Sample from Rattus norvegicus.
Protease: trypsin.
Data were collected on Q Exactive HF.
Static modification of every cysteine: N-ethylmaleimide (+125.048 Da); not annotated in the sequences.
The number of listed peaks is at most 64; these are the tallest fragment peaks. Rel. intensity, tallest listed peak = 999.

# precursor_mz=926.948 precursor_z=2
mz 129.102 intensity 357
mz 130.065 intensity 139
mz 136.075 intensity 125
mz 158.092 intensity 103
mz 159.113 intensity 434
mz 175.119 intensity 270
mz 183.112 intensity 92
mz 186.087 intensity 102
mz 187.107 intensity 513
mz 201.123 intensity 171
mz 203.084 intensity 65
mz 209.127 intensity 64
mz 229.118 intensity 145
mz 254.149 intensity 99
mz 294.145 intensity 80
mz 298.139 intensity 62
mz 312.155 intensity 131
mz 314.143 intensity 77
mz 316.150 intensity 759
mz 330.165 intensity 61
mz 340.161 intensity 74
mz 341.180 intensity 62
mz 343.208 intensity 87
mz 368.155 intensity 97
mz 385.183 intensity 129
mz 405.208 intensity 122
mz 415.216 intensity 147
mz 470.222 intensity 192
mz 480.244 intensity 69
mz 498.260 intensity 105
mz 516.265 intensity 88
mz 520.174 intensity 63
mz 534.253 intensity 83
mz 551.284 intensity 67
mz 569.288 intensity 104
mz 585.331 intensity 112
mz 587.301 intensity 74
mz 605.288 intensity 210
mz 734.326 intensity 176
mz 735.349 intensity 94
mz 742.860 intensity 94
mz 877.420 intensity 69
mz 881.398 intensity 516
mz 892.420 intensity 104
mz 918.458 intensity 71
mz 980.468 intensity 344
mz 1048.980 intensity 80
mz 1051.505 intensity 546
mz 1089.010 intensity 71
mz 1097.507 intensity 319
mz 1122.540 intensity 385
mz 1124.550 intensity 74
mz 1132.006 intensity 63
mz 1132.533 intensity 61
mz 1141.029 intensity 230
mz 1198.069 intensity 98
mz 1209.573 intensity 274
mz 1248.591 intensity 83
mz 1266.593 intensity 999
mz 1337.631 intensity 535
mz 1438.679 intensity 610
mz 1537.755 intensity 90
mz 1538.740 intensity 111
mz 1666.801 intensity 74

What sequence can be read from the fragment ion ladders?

For precursor m/z 926.948 and charge 2+: neutral mass 1851.881 Da.

y ladder, read from the C-terminal end, beginning with water plus a proton (19.018):
y1 175.119: +156.101 = R
y3 405.208: +230.089 = a gap that fits E + T, or M + V (order open)
y4 534.253: +129.045 = E
y5 605.288: +71.035 = A
y6 734.326: +129.038 = E
y7 881.398: +147.072 = F
y8 980.468: +99.070 = V
y9 1051.505: +71.037 = A
y10 1122.540: +71.035 = A
y11 1209.573: +87.033 = S
y12 1266.593: +57.020 = G
y13 1337.631: +71.038 = A
y14 1438.679: +101.048 = T
y15 1537.755: +99.076 = V
y16 1666.801: +129.046 = E
Interval from the last y ion to the full peptide (MH+): 186.09 = a gap that fits W, or S + V (order open)

b series read N-terminus first; origin at a proton (1.007):
b2 187.107: +186.100 = a gap that fits S + V (order open)
b3 316.150: +129.043 = E
b4 415.216: +99.066 = V
b5 516.265: +101.049 = T
b6 587.301: +71.036 = A

Combined: [186.100 Da]EVTAGSAAVFEAE[230.089 Da]R. These steps give only the mass of each gap.

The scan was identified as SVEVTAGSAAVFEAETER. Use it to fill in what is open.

- SV: calculated 186.100, observed 186.100
- TE: calculated 230.090, observed 230.089
The whole peptide comes to 1851.885 Da, against 1851.881 measured.

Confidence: firm
Identified fragments: 158.092 -> y1-NH3, 159.113 -> a2, 175.119 -> y1, 183.112 -> int VT-H2O, 187.107 -> b2, 201.123 -> int VT, 229.118 -> int VE, 298.139 -> b3-H2O, 312.155 -> int EVT-H2O, 316.150 -> b3, 330.165 -> int EVT, 405.208 -> y3, 415.216 -> b4, 498.260 -> b5-H2O, 516.265 -> b5, 534.253 -> y4, 569.288 -> b6-H2O, 587.301 -> b6, 605.288 -> y5, 734.326 -> y6, 881.398 -> y7, 980.468 -> y8, 1051.505 -> y9, 1122.540 -> y10, 1209.573 -> y11, 1266.593 -> y12, 1337.631 -> y13, 1438.679 -> y14, 1537.755 -> y15, 1666.801 -> y16